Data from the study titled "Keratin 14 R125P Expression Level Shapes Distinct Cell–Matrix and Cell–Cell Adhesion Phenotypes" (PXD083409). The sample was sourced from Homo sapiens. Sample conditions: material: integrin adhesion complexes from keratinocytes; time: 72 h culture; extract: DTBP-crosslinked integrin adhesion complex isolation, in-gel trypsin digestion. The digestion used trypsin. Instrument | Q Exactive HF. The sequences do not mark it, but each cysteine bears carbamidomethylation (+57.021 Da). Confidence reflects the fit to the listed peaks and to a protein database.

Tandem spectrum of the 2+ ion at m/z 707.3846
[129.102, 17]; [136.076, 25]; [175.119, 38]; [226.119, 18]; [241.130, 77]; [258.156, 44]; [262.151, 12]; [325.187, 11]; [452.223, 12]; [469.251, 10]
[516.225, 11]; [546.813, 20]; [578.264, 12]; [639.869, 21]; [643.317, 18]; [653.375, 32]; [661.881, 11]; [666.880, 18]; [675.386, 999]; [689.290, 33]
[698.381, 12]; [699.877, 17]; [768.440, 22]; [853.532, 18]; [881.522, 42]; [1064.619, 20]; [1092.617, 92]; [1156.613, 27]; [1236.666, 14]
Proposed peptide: TRPQVVSLPNM(ox)R
Estimated probability: 90%
Monoisotopic mass: 1412.7558 Da
Matched intensity: 85%
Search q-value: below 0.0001
Stretches of unproven order: T1-R2, P3-S7, P9-N10
Peak assignments:
* 175.119 = y1
* 1156.613 = y10
* 258.156 = b2
* 768.440 = b7
* 881.522 = b8
* 1092.617 = b10
* 546.813 = b10²⁺
* 469.251 = y4-CH4SO
* 516.225 = y4-NH3
* 241.130 = b2-NH3
* 853.532 = a8
* 1064.619 = a10
* 675.386 = precursor-CH4SO²⁺
* 698.381 = precursor-H2O²⁺
* 325.187 = int. PQV